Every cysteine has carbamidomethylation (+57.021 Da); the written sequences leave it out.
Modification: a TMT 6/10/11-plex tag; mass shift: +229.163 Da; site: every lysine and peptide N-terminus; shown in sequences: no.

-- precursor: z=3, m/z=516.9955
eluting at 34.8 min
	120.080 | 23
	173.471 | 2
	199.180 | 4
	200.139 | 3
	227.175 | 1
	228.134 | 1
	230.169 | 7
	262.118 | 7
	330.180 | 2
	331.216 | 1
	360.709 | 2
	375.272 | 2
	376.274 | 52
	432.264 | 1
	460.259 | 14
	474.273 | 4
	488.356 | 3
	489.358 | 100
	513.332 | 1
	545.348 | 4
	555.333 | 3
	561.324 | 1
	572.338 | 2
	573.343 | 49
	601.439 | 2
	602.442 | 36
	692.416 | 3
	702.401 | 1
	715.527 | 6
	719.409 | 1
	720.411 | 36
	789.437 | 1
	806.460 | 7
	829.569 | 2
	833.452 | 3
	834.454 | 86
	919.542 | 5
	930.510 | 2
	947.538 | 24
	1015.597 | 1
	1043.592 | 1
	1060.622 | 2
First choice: TELFNLLLK
Posterior probability: 0.99
Also possible: none
Chemical formula: C68[13C]8H127N13[15N]2O18 | Theoretical neutral mass: 1547.9693 Da | Precursor error: -3.0 ppm | Matched intensity: 95% | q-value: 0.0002 | Taxon: Chaetomium thermophilum | Observed mass: 1547.965 Da | Stretches of unproven order: none
Labelled peaks: 489.358 [y(2)]; 834.454 [b(5)]; 376.274 [y(1)]; 573.343 [b(3)]; 602.442 [y(3)]; 720.411 [b(4)]; 947.538 [b(6)]; 120.080 [imm. F]; 460.259 [b(2)]; 806.460 [a(5)]; 230.169 [tag ion]; 262.118 [int(FN)]; 715.527 [y(4)]; 919.542 [a(6)]; 199.180 [int(LL-28)]; 545.348 [a(3)]; 692.416 [a(4)]; 555.333 [b(3)-18]; 200.139 [int(NL-28)]; 1060.622 [b(7)]; 930.510 [b(6)-17]; 829.569 [y(5)]; 227.175 [int(LL)]; 432.264 [a(2)]; 702.401 [b(4)-18]; 1043.592 [b(7)-17]; 331.216 [b(1)]; 228.134 [int(NL)]

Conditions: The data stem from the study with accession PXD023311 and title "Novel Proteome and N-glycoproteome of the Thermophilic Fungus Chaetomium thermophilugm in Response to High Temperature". The biological material was derived from Thermochaetoides thermophila. Experimental condition: strain: CGMCC 3.17990; material: mycelium; medium: CCM medium; time: 3 days growth; temperature: 30, 50 and 55 °C mixed in one TMT set; fraction: 10. The sample was digested using trypsin. Instrument = Q Exactive Plus; fragmentation = HCD.